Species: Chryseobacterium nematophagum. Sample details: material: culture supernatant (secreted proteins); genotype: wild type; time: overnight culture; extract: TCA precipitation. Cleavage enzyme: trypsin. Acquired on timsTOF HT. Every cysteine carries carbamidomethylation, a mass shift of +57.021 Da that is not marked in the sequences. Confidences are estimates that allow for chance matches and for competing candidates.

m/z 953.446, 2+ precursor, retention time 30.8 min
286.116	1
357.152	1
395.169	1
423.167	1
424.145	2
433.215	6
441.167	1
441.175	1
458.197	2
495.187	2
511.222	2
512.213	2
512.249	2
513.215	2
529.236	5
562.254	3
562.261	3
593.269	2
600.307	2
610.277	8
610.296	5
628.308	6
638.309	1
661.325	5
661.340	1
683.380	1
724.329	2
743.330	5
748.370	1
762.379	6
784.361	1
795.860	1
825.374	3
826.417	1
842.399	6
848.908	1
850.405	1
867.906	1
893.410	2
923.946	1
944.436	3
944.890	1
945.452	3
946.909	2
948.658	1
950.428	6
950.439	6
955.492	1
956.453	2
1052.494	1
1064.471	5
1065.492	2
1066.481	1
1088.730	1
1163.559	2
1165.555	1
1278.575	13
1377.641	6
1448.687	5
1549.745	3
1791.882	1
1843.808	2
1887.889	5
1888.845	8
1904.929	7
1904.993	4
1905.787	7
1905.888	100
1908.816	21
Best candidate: GNNATAVDVNGMTVEGGSGR
Chance of being right: 0.99
PTMs: none | Chemical formula: C74H124N26O31S | Theoretical neutral mass: 1904.8647 Da | Share of listed intensity explained: 34% | Bond coverage: 14 of 19 | Source protein: T9SS C-terminal target domain-containing protein (D1632_13315, A0A3M7L9C6) | Species: Chryseobacterium nematophagum | Order not shown by the fragments: G1-N2, G16-R20
Peak assignments: 433.22 y5, 562.26 y6, 661.33 y7, 762.38 y8, 893.41 y9, 950.44 y10, 1064.47 y11, 1163.56 y12, 1278.58 y13, 1377.64 y14, 1448.69 y15, 1549.75 y16, 867.91 y18++, 286.12 b3, 357.15 b4, 458.20 b5, 529.24 b6, 628.31 b7, 743.33 b8, 842.40 b9, 956.45 b10, 441.18 b5-NH3, 511.22 b6-H2O, 512.21 b6-NH3, 610.30 b7-H2O, 825.37 b9-NH3, 600.31 a7, 944.44 p-H2O++